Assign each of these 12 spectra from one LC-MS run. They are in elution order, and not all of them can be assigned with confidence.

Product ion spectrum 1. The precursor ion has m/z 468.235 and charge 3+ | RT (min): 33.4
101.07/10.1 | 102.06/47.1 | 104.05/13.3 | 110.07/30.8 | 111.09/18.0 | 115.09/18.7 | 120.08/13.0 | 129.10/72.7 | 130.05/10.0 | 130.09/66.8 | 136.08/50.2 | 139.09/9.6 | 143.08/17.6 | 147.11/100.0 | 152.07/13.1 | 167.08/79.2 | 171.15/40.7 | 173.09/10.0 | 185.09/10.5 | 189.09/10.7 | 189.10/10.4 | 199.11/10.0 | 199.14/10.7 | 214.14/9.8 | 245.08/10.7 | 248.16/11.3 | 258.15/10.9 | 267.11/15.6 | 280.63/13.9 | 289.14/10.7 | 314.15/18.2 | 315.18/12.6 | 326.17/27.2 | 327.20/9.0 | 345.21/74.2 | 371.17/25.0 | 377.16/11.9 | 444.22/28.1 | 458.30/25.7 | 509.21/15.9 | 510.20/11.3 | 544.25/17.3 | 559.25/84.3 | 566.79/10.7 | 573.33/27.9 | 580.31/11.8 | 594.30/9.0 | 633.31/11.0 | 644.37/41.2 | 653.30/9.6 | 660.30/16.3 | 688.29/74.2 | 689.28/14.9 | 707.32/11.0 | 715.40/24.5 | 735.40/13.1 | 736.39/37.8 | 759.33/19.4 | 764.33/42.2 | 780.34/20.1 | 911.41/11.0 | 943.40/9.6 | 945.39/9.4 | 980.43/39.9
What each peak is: 102.06 (immonium E) | 129.10 (y1-H2O) | 130.09 (y1-NH3) | 147.11 (y1) | 248.16 (y2) | 315.18 (b3) | 326.17 (int. DLP) | 327.20 (y3-H2O) | 345.21 (y3) | 444.22 (b4) | 458.30 (y4) | 559.25 (b5) | 573.33 (y5) | 644.37 (y6) | 660.30 (a6) | 688.29 (b6) | 715.40 (y7) | 759.33 (b7) | 945.39 (b9)
Peptide: RSAEDEAADLPTK - almost certain, 99%
Backbone bonds with an ion: 10 of 12
Protein match: PEST proteolytic signal-containing nuclear protein (Pcnp, Q6P8I4)

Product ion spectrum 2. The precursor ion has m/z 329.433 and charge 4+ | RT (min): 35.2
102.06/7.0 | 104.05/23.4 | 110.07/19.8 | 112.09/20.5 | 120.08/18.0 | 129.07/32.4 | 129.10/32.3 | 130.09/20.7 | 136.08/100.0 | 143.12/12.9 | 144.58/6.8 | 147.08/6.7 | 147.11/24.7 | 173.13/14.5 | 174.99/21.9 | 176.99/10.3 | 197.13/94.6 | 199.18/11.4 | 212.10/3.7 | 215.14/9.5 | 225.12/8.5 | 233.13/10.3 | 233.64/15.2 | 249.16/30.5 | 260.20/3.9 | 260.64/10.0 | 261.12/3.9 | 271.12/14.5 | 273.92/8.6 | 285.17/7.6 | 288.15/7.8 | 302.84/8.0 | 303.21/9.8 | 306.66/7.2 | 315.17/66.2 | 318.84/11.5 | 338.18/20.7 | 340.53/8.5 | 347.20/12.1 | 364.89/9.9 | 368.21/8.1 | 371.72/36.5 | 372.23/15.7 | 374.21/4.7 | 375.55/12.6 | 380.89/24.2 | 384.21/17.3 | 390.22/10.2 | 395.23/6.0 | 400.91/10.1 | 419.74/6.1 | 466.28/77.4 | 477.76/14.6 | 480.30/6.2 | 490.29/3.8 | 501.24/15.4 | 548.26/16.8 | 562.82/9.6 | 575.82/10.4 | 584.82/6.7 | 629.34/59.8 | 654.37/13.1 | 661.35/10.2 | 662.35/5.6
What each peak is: 104.05 (immonium M) | 110.07 (immonium H) | 112.09 (immonium R-NH3) | 129.07 (y2-H2O) | 136.08 (immonium Y) | 144.58 (b2²⁺) | 147.08 (y2) | 271.12 (b2-NH3) | 288.15 (b2) | 318.84 (b7³⁺) | 390.22 (b9³⁺) | 395.23 (y10³⁺) | 477.76 (b7²⁺) | 548.26 (b4) | 575.82 (b9-H2O²⁺) | 584.82 (b9²⁺) | 654.37 (y6) | 661.35 (b5)
Peptide: MRPYIHRLTAG - about even, 60%

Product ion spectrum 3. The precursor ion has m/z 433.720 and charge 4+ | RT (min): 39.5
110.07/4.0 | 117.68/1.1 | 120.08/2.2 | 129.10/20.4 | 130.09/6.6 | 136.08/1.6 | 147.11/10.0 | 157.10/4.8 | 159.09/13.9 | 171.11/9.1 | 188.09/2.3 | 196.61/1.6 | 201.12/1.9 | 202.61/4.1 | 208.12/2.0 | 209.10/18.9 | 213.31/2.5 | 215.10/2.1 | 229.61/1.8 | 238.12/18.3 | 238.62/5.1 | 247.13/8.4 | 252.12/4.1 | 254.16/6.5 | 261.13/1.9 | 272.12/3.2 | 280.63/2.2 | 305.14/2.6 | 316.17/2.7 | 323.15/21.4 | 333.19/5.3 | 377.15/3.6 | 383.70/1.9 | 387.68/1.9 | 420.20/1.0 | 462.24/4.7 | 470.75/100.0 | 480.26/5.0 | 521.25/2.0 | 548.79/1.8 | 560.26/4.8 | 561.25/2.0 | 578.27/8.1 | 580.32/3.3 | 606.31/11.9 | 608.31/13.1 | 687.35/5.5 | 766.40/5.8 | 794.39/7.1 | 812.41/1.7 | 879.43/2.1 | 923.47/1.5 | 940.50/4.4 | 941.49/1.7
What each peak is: 110.07 (immonium H) | 129.10 (y1-H2O) | 130.09 (y1-NH3) | 147.11 (y1) | 157.10 (int. GV) | 159.09 (immonium W) | 209.10 (b2) | 215.10 (int. VD) | 252.12 (b5-H2O²⁺) | 254.16 (int. PR) | 261.13 (b5²⁺) | 272.12 (int. GVD) | 280.63 (b6-H2O²⁺) | 305.14 (b3-H2O) | 316.17 (y2-NH3) | 323.15 (b3) | 333.19 (y2) | 387.68 (b8-H2O²⁺) | 420.20 (b4) | 462.24 (y7-NH3²⁺) | 470.75 (y7²⁺) | 480.26 (int. PRPE) | 521.25 (b5) | 560.26 (b6-H2O) | 561.25 (b6-NH3) | 578.27 (b6) | 606.31 (y10²⁺) | 608.31 (int. PRPEQ) | 687.35 (y5) | 794.39 (int. PRPEQW) | 923.47 (y7-NH3) | 940.50 (y7)
Peptide: AHNPTGVDPRPEQWK - almost certain, 99%
Backbone bonds with an ion: 9 of 14
Protein match: Aspartate aminotransferase, mitochondrial (Got2, P05202)
Peptide ends: one end was not made by the enzyme

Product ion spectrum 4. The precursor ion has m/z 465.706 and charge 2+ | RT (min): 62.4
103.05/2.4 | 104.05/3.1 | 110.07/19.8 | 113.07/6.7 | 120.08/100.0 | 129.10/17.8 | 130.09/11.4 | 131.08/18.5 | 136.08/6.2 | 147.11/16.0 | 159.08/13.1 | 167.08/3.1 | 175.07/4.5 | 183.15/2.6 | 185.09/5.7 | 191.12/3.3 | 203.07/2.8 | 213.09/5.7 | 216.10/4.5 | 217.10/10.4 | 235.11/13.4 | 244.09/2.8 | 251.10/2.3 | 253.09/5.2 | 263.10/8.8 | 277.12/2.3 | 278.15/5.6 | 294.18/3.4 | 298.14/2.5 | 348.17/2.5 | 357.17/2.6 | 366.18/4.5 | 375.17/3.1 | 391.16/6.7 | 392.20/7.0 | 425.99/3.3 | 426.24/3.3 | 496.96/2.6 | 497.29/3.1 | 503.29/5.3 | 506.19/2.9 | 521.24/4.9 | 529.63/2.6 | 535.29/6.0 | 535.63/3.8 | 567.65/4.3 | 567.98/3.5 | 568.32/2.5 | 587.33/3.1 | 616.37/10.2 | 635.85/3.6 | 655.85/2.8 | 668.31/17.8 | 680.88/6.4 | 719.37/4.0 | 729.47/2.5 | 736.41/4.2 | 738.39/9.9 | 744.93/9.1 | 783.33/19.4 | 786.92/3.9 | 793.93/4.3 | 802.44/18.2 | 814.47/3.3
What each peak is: 104.05 (immonium M) | 120.08 (immonium F) | 129.10 (y1-H2O) | 130.09 (y1-NH3) | 147.11 (y1) | 216.10 (int. EN-CO) | 235.11 (a2) | 244.09 (int. EN) | 263.10 (b2) | 277.12 (int. FE) | 278.15 (y2) | 375.17 (y3-NH3) | 391.16 (int. FEN) | 392.20 (y3) | 506.19 (int. DFEN) | 521.24 (y4) | 668.31 (y5) | 783.33 (y6)
Peptide: FDFENMK - almost certain, 99%
Backbone bonds with an ion: 6 of 6
Protein match: Rab GDP dissociation inhibitor alpha (Gdi1, P50396)
Peptide ends: one end was not made by the enzyme

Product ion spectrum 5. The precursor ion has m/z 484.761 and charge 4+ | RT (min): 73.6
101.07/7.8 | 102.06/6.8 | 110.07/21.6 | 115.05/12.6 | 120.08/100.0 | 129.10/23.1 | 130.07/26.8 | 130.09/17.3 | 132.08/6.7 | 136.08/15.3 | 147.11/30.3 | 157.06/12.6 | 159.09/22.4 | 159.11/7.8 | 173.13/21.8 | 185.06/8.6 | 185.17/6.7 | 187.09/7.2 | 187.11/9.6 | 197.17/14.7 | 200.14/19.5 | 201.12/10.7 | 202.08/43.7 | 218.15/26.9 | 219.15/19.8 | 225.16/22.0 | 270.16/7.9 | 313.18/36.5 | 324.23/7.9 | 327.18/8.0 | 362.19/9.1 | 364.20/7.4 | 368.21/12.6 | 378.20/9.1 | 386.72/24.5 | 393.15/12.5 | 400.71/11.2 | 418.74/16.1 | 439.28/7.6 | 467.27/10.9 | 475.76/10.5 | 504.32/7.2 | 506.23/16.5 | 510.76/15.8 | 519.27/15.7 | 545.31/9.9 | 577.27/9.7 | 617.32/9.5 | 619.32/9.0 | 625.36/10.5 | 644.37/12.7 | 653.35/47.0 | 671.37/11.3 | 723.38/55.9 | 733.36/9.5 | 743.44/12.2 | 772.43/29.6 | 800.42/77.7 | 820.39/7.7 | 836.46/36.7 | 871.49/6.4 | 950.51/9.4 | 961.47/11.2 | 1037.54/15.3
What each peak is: 110.07 (immonium H) | 115.05 (b2) | 120.08 (immonium F) | 129.10 (y1-H2O) | 130.09 (y1-NH3) | 147.11 (y1) | 159.09 (immonium W) | 159.11 (int. VS-CO) | 187.11 (int. VS) | 200.14 (y2-H2O) | 201.12 (y2-NH3) | 202.08 (int. SN) | 218.15 (y2) | 327.18 (b6²⁺) | 362.19 (y7²⁺) | 368.21 (b4) | 393.15 (int. D(-h2o)GTH) | 400.71 (b7²⁺) | 418.74 (y8²⁺) | 439.28 (a5) | 467.27 (b5) | 475.76 (y9²⁺) | 510.76 (y10-NH3²⁺) | 519.27 (y10²⁺) | 625.36 (a6) | 653.35 (b6) | 723.38 (y7) | 772.43 (a7) | 800.42 (b7) | 836.46 (y8) | 950.51 (y9) | 1037.54 (y10)
Peptide: GGPRVWFVSNID(-h2o)GTHIAK - about even, 50%; or GGPRVWFVSNIDGT(-h2o)HIAK - less likely, 35%
The peaks do not settle the modification site.

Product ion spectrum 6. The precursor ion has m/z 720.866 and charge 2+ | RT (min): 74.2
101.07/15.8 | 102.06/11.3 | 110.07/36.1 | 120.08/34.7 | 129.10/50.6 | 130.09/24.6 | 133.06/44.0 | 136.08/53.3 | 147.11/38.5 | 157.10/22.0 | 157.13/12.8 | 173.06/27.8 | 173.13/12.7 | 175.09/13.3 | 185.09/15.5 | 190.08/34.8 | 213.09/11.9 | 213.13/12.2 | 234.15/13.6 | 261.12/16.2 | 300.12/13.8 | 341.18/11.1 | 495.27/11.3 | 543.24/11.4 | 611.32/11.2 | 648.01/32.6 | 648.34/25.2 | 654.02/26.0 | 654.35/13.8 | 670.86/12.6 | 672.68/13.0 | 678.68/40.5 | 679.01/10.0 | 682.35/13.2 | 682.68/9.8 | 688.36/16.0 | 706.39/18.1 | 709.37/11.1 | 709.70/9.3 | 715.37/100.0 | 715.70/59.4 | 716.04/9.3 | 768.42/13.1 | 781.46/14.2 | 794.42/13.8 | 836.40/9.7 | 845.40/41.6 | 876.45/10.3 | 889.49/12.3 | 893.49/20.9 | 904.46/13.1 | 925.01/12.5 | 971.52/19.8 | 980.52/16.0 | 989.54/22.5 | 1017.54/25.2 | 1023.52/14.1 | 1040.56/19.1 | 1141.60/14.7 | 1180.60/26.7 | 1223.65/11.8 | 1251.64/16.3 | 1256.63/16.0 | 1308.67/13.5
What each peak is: 120.08 (immonium F) | 133.06 (y1) | 136.08 (immonium Y) | 157.10 (a2) | 173.06 (y2-NH3) | 185.09 (b2) | 190.08 (y2) | 261.12 (y3) | 300.12 (b3) | 794.42 (y7) | 893.49 (y8) | 904.46 (b8) | 1017.54 (b9) | 1040.56 (y9) | 1141.60 (y10) | 1180.60 (b10) | 1223.65 (a11) | 1251.64 (b11) | 1256.63 (y11) | 1308.67 (b12)
Peptide: SPDTFVRTIYAGN - highly likely, 90%
Backbone bonds with an ion: 10 of 12
Protein match: Electron transfer flavoprotein subunit alpha, mitochondrial (Etfa, Q99LC5)
Peptide ends: one end was not made by the enzyme

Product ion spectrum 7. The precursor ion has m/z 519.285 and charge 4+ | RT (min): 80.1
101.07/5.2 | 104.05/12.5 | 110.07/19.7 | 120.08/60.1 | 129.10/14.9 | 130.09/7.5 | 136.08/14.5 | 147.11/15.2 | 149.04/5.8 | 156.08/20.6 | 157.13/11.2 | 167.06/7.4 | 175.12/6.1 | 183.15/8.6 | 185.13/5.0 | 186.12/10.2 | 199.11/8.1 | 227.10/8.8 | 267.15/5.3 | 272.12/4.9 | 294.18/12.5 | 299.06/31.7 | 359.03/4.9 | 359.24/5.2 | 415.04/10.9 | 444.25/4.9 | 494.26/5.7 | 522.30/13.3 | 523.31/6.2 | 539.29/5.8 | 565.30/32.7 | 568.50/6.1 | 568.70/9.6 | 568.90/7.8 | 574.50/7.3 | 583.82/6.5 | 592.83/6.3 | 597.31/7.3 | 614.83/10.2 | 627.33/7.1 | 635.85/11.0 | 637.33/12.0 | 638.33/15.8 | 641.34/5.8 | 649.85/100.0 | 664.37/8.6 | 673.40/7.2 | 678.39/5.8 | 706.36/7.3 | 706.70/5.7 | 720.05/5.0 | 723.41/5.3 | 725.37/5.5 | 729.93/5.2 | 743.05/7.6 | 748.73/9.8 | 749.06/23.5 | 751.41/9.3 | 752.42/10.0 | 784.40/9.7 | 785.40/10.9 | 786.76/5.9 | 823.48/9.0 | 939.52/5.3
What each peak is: 120.08 (immonium F) | 129.10 (y1-H2O) | 130.09 (y1-NH3) | 147.11 (y1) | 272.12 (int. AAE) | 294.18 (y2) | 494.26 (y4) | 539.29 (b5-H2O) | 565.30 (y5) | 583.82 (b11-H2O²⁺) | 592.83 (b11²⁺) | 649.85 (b12²⁺)
Peptide: RLDATALERASNPLAAEFK with an M+1 precursor - highly likely, 90%
Backbone bonds with an ion: 6 of 18
Protein match: Rho guanine nucleotide exchange factor 11 (Arhgef11, Q68FM7)

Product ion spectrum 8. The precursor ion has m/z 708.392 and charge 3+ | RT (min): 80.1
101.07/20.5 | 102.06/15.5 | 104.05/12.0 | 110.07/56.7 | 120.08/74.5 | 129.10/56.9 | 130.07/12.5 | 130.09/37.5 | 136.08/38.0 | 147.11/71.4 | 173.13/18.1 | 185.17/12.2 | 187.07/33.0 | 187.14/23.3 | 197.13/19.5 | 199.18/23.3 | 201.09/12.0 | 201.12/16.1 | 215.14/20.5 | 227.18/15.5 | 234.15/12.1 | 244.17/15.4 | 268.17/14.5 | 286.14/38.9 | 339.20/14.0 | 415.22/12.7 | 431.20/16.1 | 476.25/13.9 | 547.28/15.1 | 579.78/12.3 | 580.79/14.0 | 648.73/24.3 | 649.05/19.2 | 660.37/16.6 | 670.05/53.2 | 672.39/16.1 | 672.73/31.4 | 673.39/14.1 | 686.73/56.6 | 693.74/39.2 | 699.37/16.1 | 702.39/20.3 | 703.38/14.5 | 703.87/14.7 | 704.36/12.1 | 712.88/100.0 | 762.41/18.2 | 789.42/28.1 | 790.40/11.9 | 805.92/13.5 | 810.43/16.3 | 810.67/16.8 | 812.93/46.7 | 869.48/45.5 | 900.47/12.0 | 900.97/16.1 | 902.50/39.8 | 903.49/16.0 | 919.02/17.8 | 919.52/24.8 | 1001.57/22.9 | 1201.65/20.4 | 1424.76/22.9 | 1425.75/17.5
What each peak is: 102.06 (a1) | 110.07 (immonium H) | 129.10 (y1-H2O) | 130.09 (y1-NH3) | 147.11 (y1) | 187.07 (b2) | 234.15 (y2) | 268.17 (int. VPA) | 286.14 (b3) | 702.39 (p-NH3³⁺) | 703.87 (y13-H2O²⁺) | 704.36 (y13-NH3²⁺) | 712.88 (y13²⁺) | 762.41 (y14²⁺) | 812.93 (y15²⁺) | 869.48 (y16²⁺) | 919.02 (y17²⁺) | 919.52 (y17²⁺ M+1) | 1424.76 (y13)
Peptide: EGVVITVPAIISERAESHSK with an M+1 precursor - highly likely, 90%
Backbone bonds with an ion: 8 of 19
Protein match: Synaptosomal-associated protein 47 (Snap47, Q8R570)

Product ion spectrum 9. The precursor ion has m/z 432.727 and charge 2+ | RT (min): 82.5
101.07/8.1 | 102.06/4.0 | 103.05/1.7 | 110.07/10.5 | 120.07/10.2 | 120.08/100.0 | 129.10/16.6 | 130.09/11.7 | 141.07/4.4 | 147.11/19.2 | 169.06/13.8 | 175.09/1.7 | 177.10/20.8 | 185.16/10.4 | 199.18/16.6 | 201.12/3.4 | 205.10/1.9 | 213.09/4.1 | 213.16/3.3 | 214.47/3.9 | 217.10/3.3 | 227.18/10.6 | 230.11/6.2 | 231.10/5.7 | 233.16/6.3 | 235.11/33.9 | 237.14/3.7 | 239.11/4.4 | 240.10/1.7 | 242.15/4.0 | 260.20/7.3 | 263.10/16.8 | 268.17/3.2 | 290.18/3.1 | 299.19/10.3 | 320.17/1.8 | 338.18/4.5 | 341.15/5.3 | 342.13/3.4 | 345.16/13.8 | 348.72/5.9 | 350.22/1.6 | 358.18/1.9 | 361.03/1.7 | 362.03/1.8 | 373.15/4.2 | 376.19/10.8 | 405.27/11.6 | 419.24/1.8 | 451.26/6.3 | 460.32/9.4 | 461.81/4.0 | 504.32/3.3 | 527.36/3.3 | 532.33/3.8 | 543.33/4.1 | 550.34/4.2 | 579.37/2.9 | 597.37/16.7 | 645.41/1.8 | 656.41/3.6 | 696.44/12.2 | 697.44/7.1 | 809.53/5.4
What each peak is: -
Peptide: none found

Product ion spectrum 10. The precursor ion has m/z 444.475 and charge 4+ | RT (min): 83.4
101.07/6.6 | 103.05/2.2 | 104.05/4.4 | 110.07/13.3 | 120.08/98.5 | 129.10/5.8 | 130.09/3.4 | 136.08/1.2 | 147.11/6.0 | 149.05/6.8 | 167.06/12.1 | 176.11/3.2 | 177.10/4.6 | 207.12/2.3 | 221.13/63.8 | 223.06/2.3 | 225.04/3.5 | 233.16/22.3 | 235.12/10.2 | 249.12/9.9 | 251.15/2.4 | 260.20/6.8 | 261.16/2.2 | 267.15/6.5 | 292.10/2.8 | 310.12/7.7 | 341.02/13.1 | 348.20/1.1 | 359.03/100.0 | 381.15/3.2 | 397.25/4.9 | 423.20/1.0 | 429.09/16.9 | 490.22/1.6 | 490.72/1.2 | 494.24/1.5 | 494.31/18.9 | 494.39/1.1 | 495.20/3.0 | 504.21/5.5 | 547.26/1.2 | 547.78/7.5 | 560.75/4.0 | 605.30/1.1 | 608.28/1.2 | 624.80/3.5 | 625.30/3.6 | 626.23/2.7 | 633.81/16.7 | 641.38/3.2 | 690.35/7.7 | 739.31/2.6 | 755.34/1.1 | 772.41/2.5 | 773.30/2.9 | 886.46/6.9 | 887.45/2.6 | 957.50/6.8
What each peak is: 104.05 (immonium M) | 110.07 (immonium H) | 120.08 (immonium F) | 129.10 (y1-H2O) | 130.09 (y1-NH3) | 147.11 (y1) | 207.12 (int. PH-CO) | 221.13 (a2) | 233.16 (int. FI-CO) | 235.12 (int. PH) | 249.12 (b2) | 251.15 (int. HL) | 260.20 (y2) | 261.16 (int. FI) | 310.12 (int. GDH) | 348.20 (int. PHL) | 381.15 (int. GDHA) | 397.25 (y3) | 423.20 (int. IGDH) | 494.31 (y4) | 547.78 (y9²⁺) | 605.30 (y10²⁺) | 624.80 (y11-H2O²⁺) | 625.30 (y11-NH3²⁺) | 633.81 (y11²⁺) | 641.38 (y5) | 690.35 (y12²⁺) | 772.41 (y6) | 886.46 (y7) | 957.50 (y8)
Peptide: TFFIGDHANMFPHLK - almost certain, 99%
Backbone bonds with an ion: 13 of 14
Protein match: UDP-N-acetylglucosamine--peptide N-acetylglucosaminyltransferase 110 kDa subunit (Ogt, Q8CGY8)
Peptide ends: one end was not made by the enzyme

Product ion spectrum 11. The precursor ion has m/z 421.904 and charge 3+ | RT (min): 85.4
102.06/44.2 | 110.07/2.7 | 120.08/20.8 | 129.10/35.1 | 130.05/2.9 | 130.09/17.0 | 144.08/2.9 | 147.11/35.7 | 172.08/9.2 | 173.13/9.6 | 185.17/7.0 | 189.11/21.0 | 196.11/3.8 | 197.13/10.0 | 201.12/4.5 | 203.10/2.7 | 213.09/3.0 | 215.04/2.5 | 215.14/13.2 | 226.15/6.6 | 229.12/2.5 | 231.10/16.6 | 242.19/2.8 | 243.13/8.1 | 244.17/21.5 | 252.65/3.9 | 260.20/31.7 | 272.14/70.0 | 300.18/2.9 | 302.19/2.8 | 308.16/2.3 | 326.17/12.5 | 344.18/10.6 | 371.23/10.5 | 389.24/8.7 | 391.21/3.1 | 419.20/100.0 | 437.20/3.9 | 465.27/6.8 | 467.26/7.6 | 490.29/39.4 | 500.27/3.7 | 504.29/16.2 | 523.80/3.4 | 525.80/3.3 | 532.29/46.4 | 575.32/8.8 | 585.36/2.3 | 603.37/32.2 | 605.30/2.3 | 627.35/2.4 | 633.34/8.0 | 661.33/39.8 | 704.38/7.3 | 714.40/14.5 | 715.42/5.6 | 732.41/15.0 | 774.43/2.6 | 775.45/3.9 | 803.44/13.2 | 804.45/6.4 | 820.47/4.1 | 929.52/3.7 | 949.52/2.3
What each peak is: 102.06 (immonium E) | 120.08 (immonium F) | 129.10 (y1-H2O) | 130.09 (y1-NH3) | 147.11 (y1) | 197.13 (int. LT-H2O) | 203.10 (int. TE-CO) | 213.09 (int. TE-H2O) | 215.14 (int. LT) | 231.10 (int. TE) | 242.19 (y2-H2O) | 243.13 (int. LE) | 260.20 (y2) | 272.14 (b2) | 302.19 (y5²⁺) | 326.17 (int. ELT-H2O) | 344.18 (int. ELT) | 371.23 (y3-H2O) | 389.24 (y3) | 391.21 (a3) | 419.20 (b3) | 490.29 (y4) | 504.29 (a4) | 532.29 (b4) | 585.36 (y5-H2O) | 603.37 (y5) | 633.34 (a5) | 661.33 (b5) | 714.40 (y6-H2O) | 732.41 (y6)
Peptide: RN(deam)FLELTELK - almost certain, 99%
Backbone bonds with an ion: 8 of 9
Protein match: V-type proton ATPase 116 kDa subunit a 1 (Atp6v0a1, Q9Z1G4)

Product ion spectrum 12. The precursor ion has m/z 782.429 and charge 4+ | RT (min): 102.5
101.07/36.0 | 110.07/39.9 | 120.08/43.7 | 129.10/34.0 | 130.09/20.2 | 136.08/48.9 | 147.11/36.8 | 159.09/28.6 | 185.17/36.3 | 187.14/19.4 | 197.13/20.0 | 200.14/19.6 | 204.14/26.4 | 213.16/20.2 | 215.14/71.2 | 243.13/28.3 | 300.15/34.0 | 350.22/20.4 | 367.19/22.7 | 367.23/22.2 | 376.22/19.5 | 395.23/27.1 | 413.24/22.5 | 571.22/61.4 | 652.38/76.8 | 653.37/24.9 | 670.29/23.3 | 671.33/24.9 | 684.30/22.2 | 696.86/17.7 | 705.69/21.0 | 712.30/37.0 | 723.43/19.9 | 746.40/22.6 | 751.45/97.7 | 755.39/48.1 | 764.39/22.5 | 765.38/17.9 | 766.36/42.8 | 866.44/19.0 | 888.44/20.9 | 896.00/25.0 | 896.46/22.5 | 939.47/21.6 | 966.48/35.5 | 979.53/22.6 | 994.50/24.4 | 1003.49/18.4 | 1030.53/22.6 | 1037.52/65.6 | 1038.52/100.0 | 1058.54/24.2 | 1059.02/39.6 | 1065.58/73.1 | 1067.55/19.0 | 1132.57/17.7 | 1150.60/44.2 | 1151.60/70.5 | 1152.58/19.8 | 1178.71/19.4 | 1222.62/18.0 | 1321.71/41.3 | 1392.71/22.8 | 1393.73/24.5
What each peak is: 101.07 (immonium Q) | 110.07 (immonium H) | 129.10 (y1-H2O) | 130.09 (y1-NH3) | 136.08 (immonium Y) | 147.11 (y1) | 159.09 (immonium W) | 300.15 (int. IDA) | 376.22 (b7²⁺) | 652.38 (b6) | 671.33 (y5) | 696.86 (y12²⁺) | 746.40 (y13²⁺) | 751.45 (b7) | 896.00 (y15²⁺) | 1065.58 (y9) | 1222.62 (b12) | 1321.71 (y11)
Peptide: ARDIPVVIDADGLWLVAQQPALIHSYHK with an M+1 precursor - highly likely, 90%
Backbone bonds with an ion: 10 of 27
Protein match: ATP-dependent (S)-NAD(P)H-hydrate dehydratase (Naxd, Q9CZ42)

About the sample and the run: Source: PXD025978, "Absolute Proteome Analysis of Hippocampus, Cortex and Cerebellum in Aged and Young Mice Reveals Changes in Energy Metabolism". This one is from Mus musculus. Brain regions lysed in SDS; MED FASP digestion with LysC then trypsin without cysteine alkylation; LC-MS/MS on Q Exactive HF; MaxQuant analysis with total protein approach quantification. Sample conditions: strain: C57BL/10J; extract: SDS lysate, MED FASP LysC and trypsin digest. Digest: trypsin. MS/MS on Q Exactive HF, fragmentation by HCD.